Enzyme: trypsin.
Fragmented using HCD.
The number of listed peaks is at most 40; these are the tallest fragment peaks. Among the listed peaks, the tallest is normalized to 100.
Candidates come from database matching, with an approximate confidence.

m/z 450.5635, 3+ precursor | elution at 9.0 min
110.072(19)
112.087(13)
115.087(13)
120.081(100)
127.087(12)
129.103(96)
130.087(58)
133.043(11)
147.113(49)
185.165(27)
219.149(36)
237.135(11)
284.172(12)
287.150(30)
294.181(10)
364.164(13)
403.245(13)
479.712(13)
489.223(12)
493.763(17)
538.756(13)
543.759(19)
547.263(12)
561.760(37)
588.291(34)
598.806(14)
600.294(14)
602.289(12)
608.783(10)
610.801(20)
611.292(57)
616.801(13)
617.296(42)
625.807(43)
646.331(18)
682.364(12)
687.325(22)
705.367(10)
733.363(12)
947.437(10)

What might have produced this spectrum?
VFRENSPRGC[+57.0215]K [99%]

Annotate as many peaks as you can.
112.087 -> imm(R-NH3), 120.081 -> imm(F), 129.103 -> y1-H2O, 130.087 -> y1-NH3, 133.043 -> imm(C(cam)), 147.113 -> y1, 219.149 -> a2, 364.164 -> y3, 403.245 -> b3, 493.763 -> b8++, 543.759 -> y9-NH3++, 547.263 -> int FREN, 600.294 -> y5-NH3, 602.289 -> b10++, 616.801 -> y10-H2O++, 617.296 -> y10-NH3++, 625.807 -> y10++, 646.331 -> b5, 687.325 -> y6-NH3, 705.367 -> a6, 733.363 -> b6, 947.437 -> y8

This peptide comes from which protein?
2-5A-dependent ribonuclease (Rnasel, Q05921), residues 392 to 402.

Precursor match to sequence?
The computed m/z is 450.5629; the error is therefore +1.2 ppm.

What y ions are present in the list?
y1, y3, y8 and y10.